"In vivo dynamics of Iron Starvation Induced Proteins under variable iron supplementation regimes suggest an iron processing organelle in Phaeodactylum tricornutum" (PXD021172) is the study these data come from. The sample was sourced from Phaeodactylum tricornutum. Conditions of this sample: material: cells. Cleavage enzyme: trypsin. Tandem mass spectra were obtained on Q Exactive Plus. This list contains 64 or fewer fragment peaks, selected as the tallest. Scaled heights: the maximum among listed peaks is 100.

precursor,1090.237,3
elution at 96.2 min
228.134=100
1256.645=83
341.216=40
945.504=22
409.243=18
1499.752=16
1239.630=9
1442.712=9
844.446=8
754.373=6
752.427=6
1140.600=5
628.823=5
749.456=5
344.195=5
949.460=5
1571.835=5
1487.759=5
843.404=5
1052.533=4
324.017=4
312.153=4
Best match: [Carbamidomethyl]-VALPTPLPFVFTSAAEAGWPDVTGGNLIENK [low, 40%]
Measured neutral mass: 3267.689 Da
Peak annotations: 228.134 (b2); 312.153 (PDV internal); 341.216 (b3); 344.195 (PFV internal); 409.243 (LPTP internal); 628.823 (y12++); 749.456 (b7); 844.446 (y8); 945.504 (y9); 1239.630 (y12-NH3); 1256.645 (y12); 1442.712 (y13); 1499.752 (y14)